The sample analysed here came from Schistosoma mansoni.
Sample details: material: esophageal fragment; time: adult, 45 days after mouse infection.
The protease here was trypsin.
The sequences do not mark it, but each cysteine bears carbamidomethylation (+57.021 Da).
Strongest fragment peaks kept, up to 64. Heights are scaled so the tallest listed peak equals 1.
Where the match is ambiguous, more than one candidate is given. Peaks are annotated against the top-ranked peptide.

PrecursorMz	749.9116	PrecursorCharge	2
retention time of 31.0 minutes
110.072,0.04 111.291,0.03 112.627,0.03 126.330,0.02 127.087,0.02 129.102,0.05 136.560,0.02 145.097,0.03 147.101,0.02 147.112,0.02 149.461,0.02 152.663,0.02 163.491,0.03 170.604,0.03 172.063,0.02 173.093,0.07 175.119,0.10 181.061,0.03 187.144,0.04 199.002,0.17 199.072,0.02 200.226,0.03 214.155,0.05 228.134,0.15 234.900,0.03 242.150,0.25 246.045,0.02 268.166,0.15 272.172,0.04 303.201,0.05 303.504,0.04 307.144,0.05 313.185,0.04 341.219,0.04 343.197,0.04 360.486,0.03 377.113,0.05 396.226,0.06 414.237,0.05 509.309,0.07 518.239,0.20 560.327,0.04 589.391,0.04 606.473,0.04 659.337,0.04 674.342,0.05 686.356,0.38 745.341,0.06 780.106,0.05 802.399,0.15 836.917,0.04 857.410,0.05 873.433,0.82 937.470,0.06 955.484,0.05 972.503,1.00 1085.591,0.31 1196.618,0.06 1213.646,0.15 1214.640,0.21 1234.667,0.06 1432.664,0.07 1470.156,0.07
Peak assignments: 129.102 y1-H2O, 145.097 a2, 147.112 y1, 173.093 b2, 214.155 int(IQ-CO), 242.150 int(IQ), 268.166 b3-H2O, 307.144 y2, 341.219 int(QLV), 343.197 int(TIQ), 396.226 b4-H2O, 414.237 b4, 509.309 b5-H2O, 518.239 y4, 674.342 y5, 802.399 y6, 873.433 y7, 955.484 y8-NH3, 972.503 y8, 1085.591 y9, 1196.618 y10-NH3, 1213.646 y10, 1214.640 y10 isotope
Match: ATIQLVAQRPNCK (high, 99%)
Molecular formula: C63H111N21O19S | Theoretical neutral mass: 1497.8086 Da | Precursor mass error: +0.0 ppm | Organism: Schistosoma mansoni | Observed mass: 1497.809 Da